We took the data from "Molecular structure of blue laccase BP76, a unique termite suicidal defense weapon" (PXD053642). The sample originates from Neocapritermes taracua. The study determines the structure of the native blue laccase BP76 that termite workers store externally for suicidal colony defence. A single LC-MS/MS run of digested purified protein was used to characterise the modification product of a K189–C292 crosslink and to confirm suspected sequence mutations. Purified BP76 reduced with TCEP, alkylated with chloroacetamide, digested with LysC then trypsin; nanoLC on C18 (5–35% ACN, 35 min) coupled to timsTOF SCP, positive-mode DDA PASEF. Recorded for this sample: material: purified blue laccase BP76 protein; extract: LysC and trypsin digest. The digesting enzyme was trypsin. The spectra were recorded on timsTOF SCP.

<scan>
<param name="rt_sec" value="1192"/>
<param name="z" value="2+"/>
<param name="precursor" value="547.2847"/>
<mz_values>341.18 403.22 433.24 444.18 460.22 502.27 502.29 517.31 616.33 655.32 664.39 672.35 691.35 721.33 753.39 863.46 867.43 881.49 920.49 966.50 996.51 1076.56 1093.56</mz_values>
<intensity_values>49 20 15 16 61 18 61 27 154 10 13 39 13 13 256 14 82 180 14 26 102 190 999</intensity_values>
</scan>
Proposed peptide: PDKHNVLDR (confidence 0.99)
Molecular formula: C46H76N16O15; Theoretical neutral mass: 1092.5676 Da; Backbone bonds with an ion: 6 of 8; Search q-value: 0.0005; Source protein: Laccase BP76 (A0A0S3AND7); Residues whose order the peaks leave open: L7-R9
Peak labels:
y_3 403.22
y_4 502.29
y_5 616.33
y_6 753.39
y_7 881.49
y_8 996.51
b_3 341.18
b_6 691.35
b_4-H2O 460.22
prec 1093.56